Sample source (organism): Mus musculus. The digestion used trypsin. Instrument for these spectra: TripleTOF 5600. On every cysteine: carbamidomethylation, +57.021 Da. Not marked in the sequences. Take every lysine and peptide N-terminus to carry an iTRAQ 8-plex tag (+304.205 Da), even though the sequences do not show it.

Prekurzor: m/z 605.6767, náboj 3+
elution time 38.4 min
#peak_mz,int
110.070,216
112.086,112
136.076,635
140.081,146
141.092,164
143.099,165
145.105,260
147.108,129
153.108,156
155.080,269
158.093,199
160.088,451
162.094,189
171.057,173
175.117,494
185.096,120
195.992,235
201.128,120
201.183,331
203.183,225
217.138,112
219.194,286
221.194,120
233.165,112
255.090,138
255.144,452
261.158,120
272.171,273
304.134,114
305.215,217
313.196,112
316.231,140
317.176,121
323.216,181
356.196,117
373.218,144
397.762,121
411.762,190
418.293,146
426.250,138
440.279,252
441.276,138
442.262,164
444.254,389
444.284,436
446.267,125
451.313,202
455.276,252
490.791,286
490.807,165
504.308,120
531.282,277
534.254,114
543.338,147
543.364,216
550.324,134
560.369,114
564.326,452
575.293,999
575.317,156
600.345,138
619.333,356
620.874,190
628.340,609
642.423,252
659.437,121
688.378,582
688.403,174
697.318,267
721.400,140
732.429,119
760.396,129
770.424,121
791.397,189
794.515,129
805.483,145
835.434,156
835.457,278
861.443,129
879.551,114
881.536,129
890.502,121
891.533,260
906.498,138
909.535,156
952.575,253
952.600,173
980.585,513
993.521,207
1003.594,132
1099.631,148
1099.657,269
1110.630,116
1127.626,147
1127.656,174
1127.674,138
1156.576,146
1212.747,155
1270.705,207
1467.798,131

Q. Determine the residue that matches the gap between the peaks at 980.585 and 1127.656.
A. The two peaks differ by 147.071; this matches phenylalanine (F), residue mass 147.068.

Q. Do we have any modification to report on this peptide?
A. No, none to report.

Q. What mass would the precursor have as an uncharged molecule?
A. Subtract 1.00728 from the m/z and multiply the result by 3: 1814.008 Da.

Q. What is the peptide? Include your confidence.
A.
1) RVVYSAFLMATPR (99%)

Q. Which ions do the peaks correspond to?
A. 112.086 = imm. R-NH3, 136.076 = imm. Y, 158.093 = y1-NH3, 175.117 = y1, 233.165 = internal FL-CO, 255.144 = y2-NH3, 261.158 = internal FL, 272.171 = y2, 304.134 = internal MAT, 356.196 = y3-NH3, 373.218 = y3, 411.762 = b4²⁺, 426.250 = y4-H2O, 444.254 = y4, 446.267 = b5-H2O²⁺, 455.276 = b5²⁺, 490.791 = b6²⁺, 543.364 = b2-NH3, 564.326 = b7²⁺, 575.293 = y5, 619.333 = y11-H2O²⁺, 620.874 = b8²⁺, 628.340 = y11²⁺, 642.423 = b3-NH3, 688.378 = y6, 805.483 = b4-NH3, 835.457 = y7, 891.533 = b5-H2O, 906.498 = y8, 909.535 = b5, 980.585 = b6, 993.521 = y9, 1099.657 = a7, 1110.630 = b7-NH3, 1127.656 = b7, 1156.576 = y10